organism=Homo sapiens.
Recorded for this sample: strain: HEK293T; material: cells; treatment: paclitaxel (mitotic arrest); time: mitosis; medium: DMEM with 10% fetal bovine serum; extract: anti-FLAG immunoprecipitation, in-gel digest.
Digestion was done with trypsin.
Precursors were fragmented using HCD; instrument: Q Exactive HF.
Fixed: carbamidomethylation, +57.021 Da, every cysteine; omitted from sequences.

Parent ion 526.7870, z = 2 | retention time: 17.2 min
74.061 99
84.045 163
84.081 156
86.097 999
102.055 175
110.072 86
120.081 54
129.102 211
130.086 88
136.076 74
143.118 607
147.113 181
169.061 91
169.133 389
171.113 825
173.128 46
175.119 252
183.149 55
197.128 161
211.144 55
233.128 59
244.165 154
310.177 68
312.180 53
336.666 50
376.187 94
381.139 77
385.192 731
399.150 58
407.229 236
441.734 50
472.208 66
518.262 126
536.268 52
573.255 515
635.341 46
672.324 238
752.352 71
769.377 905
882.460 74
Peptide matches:
- AVLPVTCHR, 99%
Modified residues: only the fixed ones; Formula: C45H77N15O12S; Mass error: -0.2 ppm; Matched intensity: 75%; Bond coverage: 7 of 8; Protein match: Dedicator of cytokinesis protein 7 (DOCK7, Q96N67); Taxon: Homo sapiens; Precursor neutral mass: 1051.559 Da; Stretches of unproven order: A1-V2
Annotated peaks: 175.119 is y1 +R, 312.180 is y2 +H, 472.208 is y3 +C, 573.255 is y4 +T, 672.324 is y5 +V, 336.666 is y5(2+), 769.377 is y6 +P, 385.192 is y6(2+), 882.460 is y7 +L, 441.734 is y7(2+), 171.113 is b2 +AV, 752.352 is y6-NH3, 376.187 is y6-H2O(2+), 143.118 is a2, 169.133 is internal PV-CO, 183.149 is internal LP-CO, 197.128 is internal PV, 211.144 is internal LP, 74.061 is imm T, 86.097 is imm L/I, 110.072 is imm H